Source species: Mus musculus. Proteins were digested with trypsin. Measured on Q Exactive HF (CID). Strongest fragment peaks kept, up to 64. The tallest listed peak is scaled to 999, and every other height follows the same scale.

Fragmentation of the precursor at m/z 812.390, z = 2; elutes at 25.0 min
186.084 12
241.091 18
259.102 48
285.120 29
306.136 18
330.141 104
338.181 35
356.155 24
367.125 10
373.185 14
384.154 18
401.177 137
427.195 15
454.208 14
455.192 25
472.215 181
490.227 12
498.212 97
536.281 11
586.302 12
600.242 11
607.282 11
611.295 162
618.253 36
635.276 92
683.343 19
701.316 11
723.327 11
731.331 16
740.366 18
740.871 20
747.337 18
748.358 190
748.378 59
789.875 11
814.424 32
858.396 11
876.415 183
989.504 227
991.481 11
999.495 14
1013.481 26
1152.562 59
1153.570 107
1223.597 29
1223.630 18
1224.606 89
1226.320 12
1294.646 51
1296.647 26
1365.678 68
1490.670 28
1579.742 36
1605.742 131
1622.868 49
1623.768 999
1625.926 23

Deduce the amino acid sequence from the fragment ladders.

Precursor at m/z 812.390 and 2+, hence neutral mass 1622.765 Da.

y-ion ladder, read starting at the C-terminus, from H2O plus a proton (19.018):
y2 338.181: +319.163 = possibly R + Y (order not shown)
y3 498.212: +160.031 = C(+57.02)
y4 611.295: +113.083 = L/I
y 989.504: +378.209 = an unresolved gap
y 1152.562: +163.058 = Y
y 1223.597: +71.035 = A
y 1294.646: +71.049 = A
y 1365.678: +71.032 = A
Gap between the last y ion and the whole peptide (MH+): 258.09 = tentatively E + E

b series read N-terminus first; origin at a proton (1.007):
b2 259.102: +258.095 = tentatively E + E
b3 330.141: +71.039 = A
b4 401.177: +71.036 = A
b5 472.215: +71.038 = A
b6 635.276: +163.061 = Y
b7 748.358: +113.082 = L/I
b8 876.415: +128.057 = Q
b9 1013.481: +137.066 = H

Combined: (258.095 Da)AAAYLQHLC[Carbamidomethyl](319.163 Da). These steps give only the mass of each gap. L stands for leucine or isoleucine, which have the same mass.

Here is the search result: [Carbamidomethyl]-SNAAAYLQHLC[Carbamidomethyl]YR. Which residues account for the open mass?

[Carbamidomethyl]-SN accounts for the 258.095 gap (calc. 258.096).
YR accounts for the 319.163 gap (calc. 319.164).
Whole peptide: calculated 1622.762 Da, measured 1622.765.

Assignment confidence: 85%
Ions assigned:
prec+ 1623.77
y7+ 989.50
b7+ 748.36
b8+ 876.42
b5+ 472.22
y4+ 611.30
b4+ 401.18
b3+ 330.14
y3+ 498.21
b6+ 635.28
y11+ 1365.68
y8+ 1152.56
y10+ 1294.65
b2+ 259.10
b6-NH3+ 618.25
y2+ 338.18
y9+ 1223.60
b9+ 1013.48
b5-NH3+ 455.19
y12++ isotope 740.87
y11++ 683.34
y12++ 740.37
b2-H2O+ 241.09
b4-NH3+ 384.15
b7-NH3+ 731.33
b5-H2O+ 454.21
a4+ 373.19
b8-H2O+ 858.40
a6+ 607.28